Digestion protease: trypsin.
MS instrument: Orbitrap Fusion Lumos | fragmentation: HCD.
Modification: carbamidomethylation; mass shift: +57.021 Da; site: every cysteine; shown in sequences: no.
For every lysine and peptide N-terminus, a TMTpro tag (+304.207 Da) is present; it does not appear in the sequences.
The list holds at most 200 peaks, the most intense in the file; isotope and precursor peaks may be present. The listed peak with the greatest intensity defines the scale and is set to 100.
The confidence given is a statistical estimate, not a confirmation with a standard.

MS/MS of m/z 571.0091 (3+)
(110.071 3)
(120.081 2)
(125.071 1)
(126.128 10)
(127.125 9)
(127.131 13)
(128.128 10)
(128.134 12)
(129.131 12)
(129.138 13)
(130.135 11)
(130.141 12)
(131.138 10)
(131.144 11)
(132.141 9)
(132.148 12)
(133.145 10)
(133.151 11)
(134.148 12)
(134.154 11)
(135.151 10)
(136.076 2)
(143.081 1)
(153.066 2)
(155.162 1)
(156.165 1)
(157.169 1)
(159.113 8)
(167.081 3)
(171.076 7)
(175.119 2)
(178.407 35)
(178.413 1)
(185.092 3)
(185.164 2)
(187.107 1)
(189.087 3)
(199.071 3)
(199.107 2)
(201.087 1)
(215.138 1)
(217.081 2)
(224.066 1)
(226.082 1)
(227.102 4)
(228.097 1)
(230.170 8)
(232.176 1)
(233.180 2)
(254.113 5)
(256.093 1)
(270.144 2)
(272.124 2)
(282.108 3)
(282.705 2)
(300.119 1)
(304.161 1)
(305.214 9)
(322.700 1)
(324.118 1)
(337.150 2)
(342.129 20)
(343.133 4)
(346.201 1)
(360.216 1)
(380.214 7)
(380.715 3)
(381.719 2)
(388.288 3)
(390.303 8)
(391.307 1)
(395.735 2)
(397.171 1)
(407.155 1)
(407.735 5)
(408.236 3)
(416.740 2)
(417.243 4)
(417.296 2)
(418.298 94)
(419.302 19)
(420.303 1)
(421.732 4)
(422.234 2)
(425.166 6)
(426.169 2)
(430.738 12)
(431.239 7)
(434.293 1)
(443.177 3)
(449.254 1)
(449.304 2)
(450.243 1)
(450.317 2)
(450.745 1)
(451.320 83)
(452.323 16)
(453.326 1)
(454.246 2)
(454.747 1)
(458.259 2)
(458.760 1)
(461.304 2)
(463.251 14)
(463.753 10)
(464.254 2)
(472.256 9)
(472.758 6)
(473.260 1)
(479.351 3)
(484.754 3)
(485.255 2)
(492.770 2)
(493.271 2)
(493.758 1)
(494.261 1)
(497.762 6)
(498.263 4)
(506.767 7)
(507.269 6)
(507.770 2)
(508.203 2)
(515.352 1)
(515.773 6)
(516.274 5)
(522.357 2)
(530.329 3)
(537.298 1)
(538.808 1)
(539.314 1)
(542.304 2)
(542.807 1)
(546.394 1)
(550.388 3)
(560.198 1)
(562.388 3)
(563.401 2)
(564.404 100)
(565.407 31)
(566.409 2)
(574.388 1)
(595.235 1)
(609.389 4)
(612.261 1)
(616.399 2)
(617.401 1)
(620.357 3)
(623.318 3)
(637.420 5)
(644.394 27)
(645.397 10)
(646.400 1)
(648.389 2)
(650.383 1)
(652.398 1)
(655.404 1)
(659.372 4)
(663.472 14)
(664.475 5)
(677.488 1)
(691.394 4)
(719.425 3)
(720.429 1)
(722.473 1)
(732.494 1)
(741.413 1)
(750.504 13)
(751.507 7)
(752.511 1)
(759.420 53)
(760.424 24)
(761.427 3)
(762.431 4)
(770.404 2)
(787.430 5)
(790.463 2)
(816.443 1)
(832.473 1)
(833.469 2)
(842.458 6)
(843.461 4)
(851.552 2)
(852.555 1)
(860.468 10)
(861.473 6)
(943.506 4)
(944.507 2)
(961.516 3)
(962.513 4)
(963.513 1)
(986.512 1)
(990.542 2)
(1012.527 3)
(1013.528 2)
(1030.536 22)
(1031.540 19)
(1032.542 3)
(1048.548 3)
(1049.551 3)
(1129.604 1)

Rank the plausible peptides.
LPEDTTSVLK
Estimated confidence: firm, 99%

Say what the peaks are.
* 451.320 = y1+
* 564.404 = y2+
* 282.705 = y2++
* 663.472 = y3+
* 750.504 = y4+
* 851.552 = y5+
* 418.298 = b1+
* 515.352 = b2+
* 644.394 = b3+
* 759.420 = b4+
* 860.468 = b5+
* 961.516 = b6+
* 1048.548 = b7+
* 434.293 = y1-NH3+
* 546.394 = y2-H2O+
* 732.494 = y4-H2O+
* 741.413 = b4-H2O+
* 842.458 = b5-H2O+
* 943.506 = b6-H2O+
* 1030.536 = b7-H2O+
* 1129.604 = b8-H2O+
* 390.303 = a1+
* 616.399 = a3+
* 832.473 = a5+
* 159.113 = int SV-CO
* 171.076 = int TS-H2O
* 187.107 = int SV
* 189.087 = int TS
* 199.071 = int DT-H2O
* 199.107 = int PE-CO
* 217.081 = int DT
* 227.102 = int PE
* 324.118 = int PED-H2O
* 342.129 = int PED
* 443.177 = int PEDT
* 305.214 = cleaved tag
* 126.128 = reporter
* 127.125 = reporter
* 127.131 = reporter
* 128.128 = reporter
* 128.134 = reporter
* 129.131 = reporter
* 129.138 = reporter
* 130.135 = reporter
* 130.141 = reporter
* 131.138 = reporter
* 131.144 = reporter
* 132.141 = reporter
* 132.148 = reporter
* 133.145 = reporter
* 133.151 = reporter
* 134.148 = reporter
* 134.154 = reporter
* 135.151 = reporter
* 343.133 = int PED isotope
* 391.307 = a1+ isotope
* 419.302 = b1+ isotope
* 420.303 = b1+ 2nd isotope
* 452.323 = y1+ isotope
* 453.326 = y1+ 2nd isotope
* 565.407 = y2+ isotope
* 566.409 = y2+ 2nd isotope
* 617.401 = a3+ isotope
* 645.397 = b3+ isotope
* 646.400 = b3+ 2nd isotope
* 664.475 = y3+ isotope
* 751.507 = y4+ isotope
* 752.511 = y4+ 2nd isotope
* 760.424 = b4+ isotope
* 761.427 = b4+ 2nd isotope
* 843.461 = b5-H2O+ isotope
* 852.555 = y5+ isotope
* 861.473 = b5+ isotope
* 944.507 = b6-H2O+ isotope
* 1031.540 = b7-H2O+ isotope
* 1032.542 = b7-H2O+ 2nd isotope
* 1049.551 = b7+ isotope

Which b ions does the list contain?
b1, b2, b3, b4, b5, b6 and b7.

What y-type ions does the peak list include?
y1, y2, y3, y4 and y5.